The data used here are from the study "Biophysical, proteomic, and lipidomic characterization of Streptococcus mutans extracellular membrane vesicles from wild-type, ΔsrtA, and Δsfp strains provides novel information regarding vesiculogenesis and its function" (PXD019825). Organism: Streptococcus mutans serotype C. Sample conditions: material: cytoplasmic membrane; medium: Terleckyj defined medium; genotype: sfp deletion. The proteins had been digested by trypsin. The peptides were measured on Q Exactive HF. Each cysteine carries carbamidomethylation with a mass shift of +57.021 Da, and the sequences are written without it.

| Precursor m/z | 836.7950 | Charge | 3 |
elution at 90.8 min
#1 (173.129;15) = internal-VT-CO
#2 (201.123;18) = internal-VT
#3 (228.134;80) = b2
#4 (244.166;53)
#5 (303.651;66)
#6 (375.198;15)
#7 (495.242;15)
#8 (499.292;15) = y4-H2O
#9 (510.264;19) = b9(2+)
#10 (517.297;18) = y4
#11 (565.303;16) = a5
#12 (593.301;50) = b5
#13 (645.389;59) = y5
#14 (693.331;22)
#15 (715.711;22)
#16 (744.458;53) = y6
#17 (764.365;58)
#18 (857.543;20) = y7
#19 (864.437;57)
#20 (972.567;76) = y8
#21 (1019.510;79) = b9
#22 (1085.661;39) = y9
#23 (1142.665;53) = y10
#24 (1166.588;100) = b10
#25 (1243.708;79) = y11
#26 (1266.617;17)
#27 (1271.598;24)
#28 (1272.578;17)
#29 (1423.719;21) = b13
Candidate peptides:
#1 VQVEHPVTEFVTGIDIVKEQIK (prob. 99%)
Modified residues: none | Elemental formula: C114H186N28O35 | Calculated mass: 2507.3635 Da | Precursor mass error: -0.1 ppm | Share of listed intensity explained: 69% | Bonds covered: 12 of 21 | Species: Streptococcus mutans | Residues whose order the peaks leave open: V1-Q2, V3-H5, P6-E9, E19-K22